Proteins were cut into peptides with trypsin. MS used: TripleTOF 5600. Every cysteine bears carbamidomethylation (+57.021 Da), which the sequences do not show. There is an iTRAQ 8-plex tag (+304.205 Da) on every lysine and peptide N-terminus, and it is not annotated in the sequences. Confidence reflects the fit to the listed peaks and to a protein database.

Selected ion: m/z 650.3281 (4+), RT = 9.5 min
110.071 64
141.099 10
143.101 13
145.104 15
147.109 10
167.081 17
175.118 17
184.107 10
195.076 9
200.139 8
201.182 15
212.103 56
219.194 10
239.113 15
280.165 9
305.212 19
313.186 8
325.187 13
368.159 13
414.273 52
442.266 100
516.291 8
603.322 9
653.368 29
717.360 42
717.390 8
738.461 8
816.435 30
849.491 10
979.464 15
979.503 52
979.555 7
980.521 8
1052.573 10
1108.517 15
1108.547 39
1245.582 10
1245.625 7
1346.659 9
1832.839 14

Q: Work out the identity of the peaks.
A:
175.12	y1
516.29	y4
603.32	y5
717.36	y6
816.44	y7
979.50	y8
1108.55	y9
1245.58	y10
1346.66	y11
1832.84	y16
442.27	b1
653.37	b3
1052.57	b7
849.49	b5-H2O
414.27	a1
184.11	int. PN-CO
212.10	int. PN
239.11	int. TH
325.19	int. PNI
368.16	int. ETH
110.07	imm H
305.21	tag ion

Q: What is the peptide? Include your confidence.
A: HPNITQGAETHEYVNSNLNR (near certain)

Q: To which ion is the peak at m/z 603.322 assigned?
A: m/z 603.322 = y5; the last 5 residues (SNLNR), charge 1+.

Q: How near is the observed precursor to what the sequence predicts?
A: With a calculated m/z of 650.3295, the error comes to -2.2 ppm.

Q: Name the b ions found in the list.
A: b1, b3 and b7.

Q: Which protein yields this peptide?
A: RRM domain-containing protein (Ahy_A05g021808, A0A445CYI9), residues 375 to 394 (other genes whose proteins hold it: 3).